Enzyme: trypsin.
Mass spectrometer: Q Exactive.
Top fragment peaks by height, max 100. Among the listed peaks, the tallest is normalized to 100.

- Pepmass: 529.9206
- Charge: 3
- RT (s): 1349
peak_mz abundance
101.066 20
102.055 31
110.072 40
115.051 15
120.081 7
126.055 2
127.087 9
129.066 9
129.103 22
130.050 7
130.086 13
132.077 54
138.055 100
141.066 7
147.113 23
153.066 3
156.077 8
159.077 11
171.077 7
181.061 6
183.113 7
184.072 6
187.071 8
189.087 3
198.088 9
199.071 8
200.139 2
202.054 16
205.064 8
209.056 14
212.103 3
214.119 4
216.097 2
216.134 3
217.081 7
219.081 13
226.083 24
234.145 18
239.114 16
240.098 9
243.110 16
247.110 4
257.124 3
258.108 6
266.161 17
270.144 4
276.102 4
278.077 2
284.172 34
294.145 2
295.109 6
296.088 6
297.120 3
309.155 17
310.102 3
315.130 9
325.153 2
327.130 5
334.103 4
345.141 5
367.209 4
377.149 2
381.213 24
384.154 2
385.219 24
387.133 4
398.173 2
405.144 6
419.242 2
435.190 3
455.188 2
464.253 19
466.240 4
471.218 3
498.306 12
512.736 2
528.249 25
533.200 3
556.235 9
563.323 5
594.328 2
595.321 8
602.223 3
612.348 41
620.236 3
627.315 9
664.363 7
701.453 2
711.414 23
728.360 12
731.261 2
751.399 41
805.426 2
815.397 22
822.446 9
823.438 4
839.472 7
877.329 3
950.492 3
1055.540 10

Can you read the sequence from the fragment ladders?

The precursor sits at m/z 529.9206 with charge 3+, so the neutral mass is 1586.740 Da.

y ladder (C-terminus first), start = water + proton (19.018):
y1 147.113: +128.095 = K
y2 284.172: +137.059 = H
y3 385.219: +101.047 = T
y4 498.306: +113.087 = L/I
y5 612.348: +114.042 = N
y6 711.414: +99.066 = V
y7 839.472: +128.058 = Q
y9 1055.540: +216.068 = tentatively D + T, or E + S, order unknown
Subtracting the last y ion from MH+: 532.21 = unidentified residues

b ladder, read from the N-terminal end, beginning with a proton (1.007):
b2 219.081: +218.074 = tentatively A + M(+15.99), or M + S, order unknown
b3 276.102: +57.021 = G
b4 405.144: +129.042 = E
b5 533.200: +128.056 = Q
b6 620.236: +87.036 = S
b8 877.329: +257.093 = tentatively C(+57.02) + P, or E + Q, order unknown

Joining the ladders at b 620.236 and y 839.472: 129.05 = E

So far the sequence reads {218.074}GEQSEQVNLTHK, with masses in place of the unread parts. L is written for L/I.

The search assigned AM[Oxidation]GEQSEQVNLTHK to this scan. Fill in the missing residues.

AM[Oxidation] weighs 218.073, for the gap of 218.074.
Whole peptide: calculated 1586.736 Da, measured 1586.740.

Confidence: confident
Annotated peaks: 147.11 = y1; 284.17 = y2; 385.22 = y3; 498.31 = y4; 612.35 = y5; 711.41 = y6; 839.47 = y7; 1055.54 = y9; 219.08 = b2; 276.10 = b3; 405.14 = b4; 533.20 = b5; 620.24 = b6; 877.33 = b8; 129.10 = y1-H2O; 130.09 = y1-NH3; 266.16 = y2-H2O; 367.21 = y3-H2O; 594.33 = y5-H2O; 595.32 = y5-NH3; 822.45 = y7-NH3; 212.10 = b3-CH4SO; 387.13 = b4-H2O; 556.24 = b6-CH4SO; 602.22 = b6-H2O; 731.26 = b7-H2O; 377.15 = a4; 297.12 = GEQ-H2O internal; 315.13 = GEQ internal; 327.13 = EQS-H2O internal; 345.14 = EQS internal; 466.24 = NLTH internal; 471.22 = EQVN internal; 102.06 = E immonium; 110.07 = H immonium
Probably mixed in: NQSTVM[Oxidation]FSK [z=2] - 234.15 = y2; 243.11 = b2; 381.21 = y3; 528.25 = y4; 627.32 = y5; 728.36 = y6; 815.40 = y7